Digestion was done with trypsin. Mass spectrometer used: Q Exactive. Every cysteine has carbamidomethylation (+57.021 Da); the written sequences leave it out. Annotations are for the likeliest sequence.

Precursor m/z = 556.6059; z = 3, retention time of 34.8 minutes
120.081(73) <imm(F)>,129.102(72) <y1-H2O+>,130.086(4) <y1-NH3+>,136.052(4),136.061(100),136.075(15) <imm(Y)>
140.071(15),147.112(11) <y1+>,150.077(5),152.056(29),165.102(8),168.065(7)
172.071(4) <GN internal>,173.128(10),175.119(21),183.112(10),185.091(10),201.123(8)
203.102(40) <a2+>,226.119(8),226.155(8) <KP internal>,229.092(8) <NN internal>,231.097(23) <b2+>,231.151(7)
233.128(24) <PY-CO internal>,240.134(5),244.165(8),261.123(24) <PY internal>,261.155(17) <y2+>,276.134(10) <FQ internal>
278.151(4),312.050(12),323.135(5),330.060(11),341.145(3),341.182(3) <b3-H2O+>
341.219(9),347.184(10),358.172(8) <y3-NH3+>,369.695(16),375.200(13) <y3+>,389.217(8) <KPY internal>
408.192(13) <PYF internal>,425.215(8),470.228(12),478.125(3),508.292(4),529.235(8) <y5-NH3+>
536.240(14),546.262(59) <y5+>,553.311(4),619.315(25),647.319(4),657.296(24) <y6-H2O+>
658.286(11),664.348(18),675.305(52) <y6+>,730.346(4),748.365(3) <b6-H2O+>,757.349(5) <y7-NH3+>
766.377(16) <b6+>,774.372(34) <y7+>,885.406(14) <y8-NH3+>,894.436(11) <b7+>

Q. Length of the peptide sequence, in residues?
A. 14 residues in total.

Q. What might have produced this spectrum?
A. TEKPYFQVEGNNNK
Estimated probability: 99%
Also possible: -